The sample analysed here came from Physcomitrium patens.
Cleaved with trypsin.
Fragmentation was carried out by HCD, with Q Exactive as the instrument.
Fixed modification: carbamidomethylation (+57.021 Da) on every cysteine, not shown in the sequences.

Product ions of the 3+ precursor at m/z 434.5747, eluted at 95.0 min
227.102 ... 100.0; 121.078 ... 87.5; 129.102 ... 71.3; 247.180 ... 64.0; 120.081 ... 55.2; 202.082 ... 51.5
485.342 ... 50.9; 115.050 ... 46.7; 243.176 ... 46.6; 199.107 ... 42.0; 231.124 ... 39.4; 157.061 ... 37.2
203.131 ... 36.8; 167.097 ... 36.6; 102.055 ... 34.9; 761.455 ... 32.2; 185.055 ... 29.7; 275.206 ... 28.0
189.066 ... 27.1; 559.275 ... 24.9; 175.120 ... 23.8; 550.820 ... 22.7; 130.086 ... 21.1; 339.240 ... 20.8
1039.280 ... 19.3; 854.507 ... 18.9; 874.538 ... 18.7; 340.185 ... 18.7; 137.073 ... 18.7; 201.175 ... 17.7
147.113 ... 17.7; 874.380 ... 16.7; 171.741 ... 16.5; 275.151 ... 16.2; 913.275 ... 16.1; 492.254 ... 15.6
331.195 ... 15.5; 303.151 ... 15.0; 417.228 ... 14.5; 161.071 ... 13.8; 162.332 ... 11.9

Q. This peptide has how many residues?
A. Residues: 11.

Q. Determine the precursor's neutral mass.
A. 1300.702 Da, i.e. (m/z − 1.00728) × 3.

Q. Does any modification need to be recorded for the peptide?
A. No.

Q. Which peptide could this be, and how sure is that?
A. SNPEIFEPLKK
Estimated probability: 0.99

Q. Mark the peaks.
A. 102.055 -> imm E | 120.081 -> imm F | 129.102 -> y1-H2O | 130.086 -> y1-NH3 | 147.113 -> y1 | 185.055 -> b2-NH3 | 202.082 -> b2 | 243.176 -> y4^2+ | 275.206 -> y2 | 339.240 -> internal PLK | 340.185 -> internal PEI | 485.342 -> y4 | 550.820 -> y9^2+ | 761.455 -> y6 | 874.538 -> y7

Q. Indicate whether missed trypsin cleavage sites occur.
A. The chain stayed uncut after K10, which makes 1.